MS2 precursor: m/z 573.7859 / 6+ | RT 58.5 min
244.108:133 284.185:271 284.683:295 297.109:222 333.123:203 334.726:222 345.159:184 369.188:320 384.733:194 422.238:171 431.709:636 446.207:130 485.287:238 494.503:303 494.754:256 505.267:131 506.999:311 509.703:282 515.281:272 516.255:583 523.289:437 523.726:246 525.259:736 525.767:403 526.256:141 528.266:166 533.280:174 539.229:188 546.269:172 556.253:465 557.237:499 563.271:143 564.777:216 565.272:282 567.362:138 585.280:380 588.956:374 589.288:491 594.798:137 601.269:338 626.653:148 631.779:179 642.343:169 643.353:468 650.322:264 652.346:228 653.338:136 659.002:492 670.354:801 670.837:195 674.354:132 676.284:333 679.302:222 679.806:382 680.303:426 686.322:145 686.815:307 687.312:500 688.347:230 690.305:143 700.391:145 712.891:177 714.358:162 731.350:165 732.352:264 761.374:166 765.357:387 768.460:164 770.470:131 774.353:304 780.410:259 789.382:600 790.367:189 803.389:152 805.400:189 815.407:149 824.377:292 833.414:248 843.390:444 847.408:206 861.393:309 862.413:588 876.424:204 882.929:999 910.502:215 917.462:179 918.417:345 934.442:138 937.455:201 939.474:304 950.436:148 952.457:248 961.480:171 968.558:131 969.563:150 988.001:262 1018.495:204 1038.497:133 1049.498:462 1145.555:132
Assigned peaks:
882.929	y17++
670.354	b7
659.002	y19+++
589.288	y17+++ isotope
643.353	y6
523.289	b6
588.956	y17+++
939.474	y18++
565.272	y16+++
988.001	y19++
780.410	y7
833.414	b8
652.346	b7-H2O
564.777	y10-NH3++
847.408	y16++
1018.495	b10
345.159	int. WSA
917.462	y8
422.238	int. PPAGV
961.480	b9
761.374	y14-H2O++
815.407	b8-H2O
626.653	y18+++
505.267	b6-H2O
446.207	int. WSAT
Likeliest peptide: TPPAGVFYQGWSATPIAN[Ammonia-loss]GSLGHDIHHPRGDAK, 0.35; none of these, 0.65
Measured neutral mass: 3436.672 Da

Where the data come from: Protease for the digest: trypsin. Instrument = Q Exactive HF-X; fragmentation = HCD.